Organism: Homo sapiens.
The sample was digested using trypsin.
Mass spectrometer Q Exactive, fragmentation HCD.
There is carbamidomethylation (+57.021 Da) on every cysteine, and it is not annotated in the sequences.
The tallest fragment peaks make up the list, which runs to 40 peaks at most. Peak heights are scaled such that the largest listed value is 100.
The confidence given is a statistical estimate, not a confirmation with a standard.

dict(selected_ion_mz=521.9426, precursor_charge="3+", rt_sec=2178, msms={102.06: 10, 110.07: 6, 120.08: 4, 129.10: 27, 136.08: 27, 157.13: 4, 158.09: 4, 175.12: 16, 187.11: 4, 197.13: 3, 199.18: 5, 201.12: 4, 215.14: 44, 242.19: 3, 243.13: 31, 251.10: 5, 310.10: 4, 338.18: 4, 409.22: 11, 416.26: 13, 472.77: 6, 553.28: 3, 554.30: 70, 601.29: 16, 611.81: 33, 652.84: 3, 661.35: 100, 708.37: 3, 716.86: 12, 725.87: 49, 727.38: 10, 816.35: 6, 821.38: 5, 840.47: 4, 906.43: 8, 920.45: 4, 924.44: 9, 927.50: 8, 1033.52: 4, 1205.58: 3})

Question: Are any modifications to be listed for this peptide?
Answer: Nope.

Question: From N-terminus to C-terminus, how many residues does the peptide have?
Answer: 13 amino acid residues.

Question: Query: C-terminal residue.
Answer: Arginine (R).

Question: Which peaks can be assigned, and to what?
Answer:
175.12,y1 +R
416.26,y3 +IQ
472.77,y8 2+
554.30,y9 2+ +Y
611.81,y10 2+ +D
661.35,y11 2+ +V
725.87,y12 2+ +E
243.13,b2 +LE
1033.52,b9
158.09,y1-NH3
727.38,y6-NH3
840.47,y7-NH3
927.50,y8-NH3
1205.58,y10-NH3
652.84,y11-NH3 2+
716.86,y12-H2O 2+
215.14,a2
201.12,int(SI)
251.10,int(YS)
102.06,Imm-E
136.08,Imm-Y

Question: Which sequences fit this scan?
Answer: LEVDYSIGRDIQR
Certainty: confident, 99%

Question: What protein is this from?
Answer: COP9 signalosome complex subunit 7a (COPS7A, Q9UBW8), residues 152 to 164.

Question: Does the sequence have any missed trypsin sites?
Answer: 1 missed: after R9.

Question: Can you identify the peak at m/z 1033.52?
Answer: Ion b9 is the peak at m/z 1033.52: the first 9 residues (LEVDYSIGR), charge 1+.

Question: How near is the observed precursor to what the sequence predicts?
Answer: Referenced to the computed m/z of 521.9424, the error is +0.4 ppm.